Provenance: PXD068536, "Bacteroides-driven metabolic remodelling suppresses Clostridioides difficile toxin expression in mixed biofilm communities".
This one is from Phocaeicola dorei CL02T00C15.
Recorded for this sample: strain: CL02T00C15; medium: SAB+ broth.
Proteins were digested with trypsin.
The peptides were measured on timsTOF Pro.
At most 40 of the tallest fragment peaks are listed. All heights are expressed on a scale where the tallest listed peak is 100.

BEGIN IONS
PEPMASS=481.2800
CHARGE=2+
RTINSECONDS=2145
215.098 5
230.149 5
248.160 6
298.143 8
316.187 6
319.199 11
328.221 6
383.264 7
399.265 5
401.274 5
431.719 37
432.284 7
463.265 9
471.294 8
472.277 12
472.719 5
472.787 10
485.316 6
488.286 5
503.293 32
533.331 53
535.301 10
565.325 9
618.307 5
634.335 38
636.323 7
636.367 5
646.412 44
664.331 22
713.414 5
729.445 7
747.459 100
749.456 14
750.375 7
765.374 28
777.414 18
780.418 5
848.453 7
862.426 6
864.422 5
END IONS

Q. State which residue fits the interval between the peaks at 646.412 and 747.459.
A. The interval measures 101.047 and matches threonine (T), residue mass 101.048.

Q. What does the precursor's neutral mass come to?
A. The value is 960.545 Da, the product of (m/z − 1.00728) and 2.

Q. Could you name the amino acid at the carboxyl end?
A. Lysine, symbol K.

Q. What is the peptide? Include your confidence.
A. DVTLTIATK 0.99

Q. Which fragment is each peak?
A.
  230.149 y2-H2O+
  248.160 y2+
  298.143 b3-H2O+
  316.187 internal-TLT
  319.199 y3+
  328.221 internal-LTI
  432.284 y4+
  472.277 prec-H2O++
  533.331 y5+
  646.412 y6+
  729.445 y7-H2O+
  747.459 y7+

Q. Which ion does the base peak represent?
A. m/z 747.459 is identified as y7+, representing the last 7 residues (TLTIATK), charge 1+.